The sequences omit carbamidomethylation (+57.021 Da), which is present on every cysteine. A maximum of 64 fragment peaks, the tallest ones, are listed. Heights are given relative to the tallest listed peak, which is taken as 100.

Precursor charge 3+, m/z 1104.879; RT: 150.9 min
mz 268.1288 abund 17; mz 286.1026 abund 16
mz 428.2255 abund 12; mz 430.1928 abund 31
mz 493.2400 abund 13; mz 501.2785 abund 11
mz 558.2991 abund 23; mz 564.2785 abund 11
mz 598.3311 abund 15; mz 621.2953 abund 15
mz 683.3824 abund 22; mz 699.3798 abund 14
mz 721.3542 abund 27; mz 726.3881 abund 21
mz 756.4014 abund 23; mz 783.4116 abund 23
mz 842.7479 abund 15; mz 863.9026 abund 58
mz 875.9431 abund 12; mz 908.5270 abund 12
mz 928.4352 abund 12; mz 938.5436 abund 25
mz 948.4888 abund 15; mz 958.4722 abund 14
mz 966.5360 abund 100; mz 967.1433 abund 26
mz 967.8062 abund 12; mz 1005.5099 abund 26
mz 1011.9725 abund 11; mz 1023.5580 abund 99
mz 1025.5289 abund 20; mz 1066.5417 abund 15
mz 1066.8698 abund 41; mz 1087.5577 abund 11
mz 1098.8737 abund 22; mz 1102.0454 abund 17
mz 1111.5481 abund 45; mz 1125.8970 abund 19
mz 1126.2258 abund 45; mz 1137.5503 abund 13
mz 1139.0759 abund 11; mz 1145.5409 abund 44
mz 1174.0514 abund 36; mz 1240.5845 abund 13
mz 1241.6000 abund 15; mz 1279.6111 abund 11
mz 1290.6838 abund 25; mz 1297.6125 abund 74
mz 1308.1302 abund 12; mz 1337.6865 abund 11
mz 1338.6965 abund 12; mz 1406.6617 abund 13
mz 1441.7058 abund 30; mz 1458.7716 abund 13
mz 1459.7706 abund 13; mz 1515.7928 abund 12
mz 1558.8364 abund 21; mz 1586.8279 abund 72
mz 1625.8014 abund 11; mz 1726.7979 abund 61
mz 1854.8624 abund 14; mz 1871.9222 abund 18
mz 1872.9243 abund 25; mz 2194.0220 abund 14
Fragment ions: no ion series assigned
Assignment: no confident match
Neutral mass: 3311.615 Da

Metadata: The biological material was derived from Homo sapiens. Sample details: material: normal distant gastric mucosa ECM (decellularized); clinical group: gastric adenocarcinoma patient. The digestion used trypsin. Note that the data were acquired on Q Exactive with HCD fragmentation.